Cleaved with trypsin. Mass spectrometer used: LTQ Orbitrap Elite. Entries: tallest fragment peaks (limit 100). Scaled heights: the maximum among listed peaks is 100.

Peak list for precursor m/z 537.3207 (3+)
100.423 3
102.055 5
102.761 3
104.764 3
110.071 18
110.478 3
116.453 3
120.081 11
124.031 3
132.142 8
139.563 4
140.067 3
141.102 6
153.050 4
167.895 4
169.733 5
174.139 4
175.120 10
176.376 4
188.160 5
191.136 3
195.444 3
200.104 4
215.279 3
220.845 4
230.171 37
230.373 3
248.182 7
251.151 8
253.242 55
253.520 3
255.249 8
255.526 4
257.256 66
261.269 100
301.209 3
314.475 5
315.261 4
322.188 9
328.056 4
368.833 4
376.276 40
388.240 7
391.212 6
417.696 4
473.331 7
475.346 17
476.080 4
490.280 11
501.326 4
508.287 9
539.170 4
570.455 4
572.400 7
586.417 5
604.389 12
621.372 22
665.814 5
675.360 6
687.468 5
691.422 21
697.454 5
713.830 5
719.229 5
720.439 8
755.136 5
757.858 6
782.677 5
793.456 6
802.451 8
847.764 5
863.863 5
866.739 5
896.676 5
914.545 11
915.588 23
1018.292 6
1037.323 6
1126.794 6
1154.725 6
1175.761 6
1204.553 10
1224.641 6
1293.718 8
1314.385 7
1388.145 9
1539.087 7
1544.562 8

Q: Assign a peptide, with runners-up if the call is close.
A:
  LHASVLVAQSEVK[TMT6plex] (very strong, 99%)

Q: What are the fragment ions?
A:
- 102.055: Imm-E
- 110.071: Imm-H
- 230.171: intact tag
- 251.151: b2
- 322.188: b3
- 376.276: y1
- 391.212: b4-18
- 475.346: y2
- 490.280: b5-18
- 508.287: b5
- 604.389: y3
- 621.372: b6
- 691.422: y4
- 720.439: b7
- 802.451: y5-17

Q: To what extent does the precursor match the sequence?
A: Calculated m/z 537.3207 implies an error of 0.0 ppm.

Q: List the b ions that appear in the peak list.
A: b2, b3, b5, b6 and b7.

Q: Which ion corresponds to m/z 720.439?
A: m/z 720.439 is identified as b7, representing the first 7 residues (LHASVLV), charge 1+.